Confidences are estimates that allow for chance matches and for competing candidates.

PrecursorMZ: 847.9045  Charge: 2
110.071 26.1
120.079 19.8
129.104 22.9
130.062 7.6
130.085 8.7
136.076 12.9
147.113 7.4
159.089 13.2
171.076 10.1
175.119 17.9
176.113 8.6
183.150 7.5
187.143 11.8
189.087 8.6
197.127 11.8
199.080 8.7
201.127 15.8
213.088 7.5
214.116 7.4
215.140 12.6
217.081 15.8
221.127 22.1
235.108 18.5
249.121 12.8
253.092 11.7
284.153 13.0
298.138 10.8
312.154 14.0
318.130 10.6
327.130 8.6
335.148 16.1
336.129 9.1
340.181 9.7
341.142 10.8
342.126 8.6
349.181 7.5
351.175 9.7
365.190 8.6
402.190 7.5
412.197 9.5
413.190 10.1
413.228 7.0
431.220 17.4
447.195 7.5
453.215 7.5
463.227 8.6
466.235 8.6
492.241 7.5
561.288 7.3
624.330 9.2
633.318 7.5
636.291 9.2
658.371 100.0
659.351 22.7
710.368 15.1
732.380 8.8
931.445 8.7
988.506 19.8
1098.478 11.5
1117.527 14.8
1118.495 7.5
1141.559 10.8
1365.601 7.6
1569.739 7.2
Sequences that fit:
1. DTITFEGTGDPLLC(cam)R | 99%
Mods: carbamidomethylation on C14 | Calculated monoisotopic mass: 1693.7981 Da | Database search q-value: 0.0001 | Protein match: Ectonucleoside triphosphate diphosphohydrolase 3 (ENTPD3, G1SZ11) | Precursor neutral mass: 1693.794 Da | Stretches of unproven order: D1-T2, I3-T4, T8-D10, P11-L13
Identified fragments:
* 120.079 = Imm-F
* 175.119 = y1
* 189.087 = a2
* 217.081 = b2
* 312.154 = b3-H2O
* 335.148 = y2
* 431.220 = b4
* 466.235 = y8++
* 658.371 = y5
* 988.506 = y9
* 1117.527 = y10

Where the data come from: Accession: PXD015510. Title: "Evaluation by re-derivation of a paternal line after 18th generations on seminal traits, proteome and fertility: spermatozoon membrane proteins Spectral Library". Sample source (organism): Oryctolagus cuniculus cuniculus. Conditions of this sample: strain: paternal line R; material: spermatozoa. Proteolytic enzyme: trypsin. The instrument was TripleTOF 5600.